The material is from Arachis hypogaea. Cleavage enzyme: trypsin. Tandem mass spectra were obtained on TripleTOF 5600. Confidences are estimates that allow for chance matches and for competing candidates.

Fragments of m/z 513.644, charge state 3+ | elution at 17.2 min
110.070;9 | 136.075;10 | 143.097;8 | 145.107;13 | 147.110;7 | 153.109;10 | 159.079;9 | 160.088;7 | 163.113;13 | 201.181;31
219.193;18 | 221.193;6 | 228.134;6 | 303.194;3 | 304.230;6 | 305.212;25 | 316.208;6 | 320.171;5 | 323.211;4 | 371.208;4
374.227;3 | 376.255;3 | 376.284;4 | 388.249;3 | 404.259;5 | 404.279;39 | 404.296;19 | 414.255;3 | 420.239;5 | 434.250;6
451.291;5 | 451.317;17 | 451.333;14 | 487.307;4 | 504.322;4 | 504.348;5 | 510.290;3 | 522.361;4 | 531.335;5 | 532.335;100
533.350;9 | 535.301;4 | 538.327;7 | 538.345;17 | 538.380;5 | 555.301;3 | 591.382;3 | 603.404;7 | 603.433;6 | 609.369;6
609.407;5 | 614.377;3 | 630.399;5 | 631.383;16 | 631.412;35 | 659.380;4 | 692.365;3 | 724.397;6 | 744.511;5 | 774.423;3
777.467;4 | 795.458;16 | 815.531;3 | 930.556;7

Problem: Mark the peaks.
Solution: y1 at 451.317, y2 at 538.345, y3 at 609.369, y4 at 724.397, y5 at 795.458, y7++ at 504.322, b1 at 404.279, b2 at 532.335, b3 at 631.412, b4 at 744.511, b5 at 815.531, b6 at 930.556, y3-H2O at 591.382, y5-H2O at 777.467, b3-NH3 at 614.377, a1 at 376.284, a2 at 504.348, a3 at 603.404, internal AS at 159.079, internal QV at 228.134, whole tag at 305.212

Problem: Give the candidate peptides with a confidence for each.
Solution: (itraq8)-VQVIADASK(itraq8) (99%)